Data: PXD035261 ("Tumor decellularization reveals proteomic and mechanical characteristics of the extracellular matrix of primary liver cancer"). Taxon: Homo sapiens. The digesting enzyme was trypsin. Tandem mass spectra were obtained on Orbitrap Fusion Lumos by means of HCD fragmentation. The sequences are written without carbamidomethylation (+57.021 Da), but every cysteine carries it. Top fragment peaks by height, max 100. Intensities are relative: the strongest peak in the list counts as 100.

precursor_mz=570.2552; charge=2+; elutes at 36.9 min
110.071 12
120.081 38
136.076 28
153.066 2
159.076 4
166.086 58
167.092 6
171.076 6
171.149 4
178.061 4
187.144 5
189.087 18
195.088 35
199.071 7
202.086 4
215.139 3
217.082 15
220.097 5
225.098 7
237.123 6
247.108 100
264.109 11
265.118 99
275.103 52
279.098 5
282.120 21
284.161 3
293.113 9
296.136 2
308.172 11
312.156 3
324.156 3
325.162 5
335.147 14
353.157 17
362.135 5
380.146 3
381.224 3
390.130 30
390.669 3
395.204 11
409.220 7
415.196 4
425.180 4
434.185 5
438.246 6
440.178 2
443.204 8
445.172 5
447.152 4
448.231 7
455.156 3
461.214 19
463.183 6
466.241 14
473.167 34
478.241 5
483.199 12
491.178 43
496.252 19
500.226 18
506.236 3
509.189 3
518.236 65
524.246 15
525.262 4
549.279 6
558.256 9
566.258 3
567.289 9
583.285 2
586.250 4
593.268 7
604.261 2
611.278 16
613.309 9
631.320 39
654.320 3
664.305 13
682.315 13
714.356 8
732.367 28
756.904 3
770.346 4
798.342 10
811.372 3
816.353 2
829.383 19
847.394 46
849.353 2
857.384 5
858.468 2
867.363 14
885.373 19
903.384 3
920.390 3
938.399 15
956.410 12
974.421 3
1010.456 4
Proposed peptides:
1. EYDTLGHSAF - 99%
Modified residues: none
Precursor error: +2.4 ppm
Matched intensity: 66%
Cleavages seen: 9 of 9
From protein: DnaJ homolog subfamily B member 9 (DNAJB9, Q9UBS3)
Protein's organism: Homo sapiens
Precursor neutral mass: 1138.496 Da
Peptide ends: one end was not made by the enzyme
Residues whose order the peaks leave open: none
Peak labels: 110.071 H immonium; 120.081 F immonium; 136.076 Y immonium; 159.076 SA internal; 166.086 y1+; 167.092 GH-CO internal; 187.144 TL-CO internal; 189.087 DT-CO internal; 195.088 GH internal; 199.071 DT-H2O internal; 215.139 TL internal; 217.082 DT internal; 225.098 HS internal; 237.123 y2+; 264.109 GHS-H2O internal; 265.118 a2+; 275.103 b2-H2O+; 279.098 YD internal; 282.120 GHS internal; 293.113 b2+; 296.136 HSA internal; 308.172 LGH internal; 324.156 y3+; 353.157 GHSA internal; 380.146 a3+; 390.130 b3-H2O+; 395.204 LGHS internal; 409.220 TLGH internal; 415.196 y8-H2O++; 443.204 y4-H2O+; 461.214 y4+; 491.178 b4-H2O+; 500.226 y5-H2O+; 509.189 b4+; 518.236 y5+; 604.261 b5-H2O+; 613.309 y6-H2O+; 631.320 y6+; 714.356 y7-H2O+; 732.367 y7+; 798.342 b7-H2O+; 816.353 b7+; 829.383 y8-H2O+; 847.394 y8+; 885.373 b8-H2O+; 903.384 b8+; 956.410 b9-H2O+; 974.421 b9+; 1010.456 y9+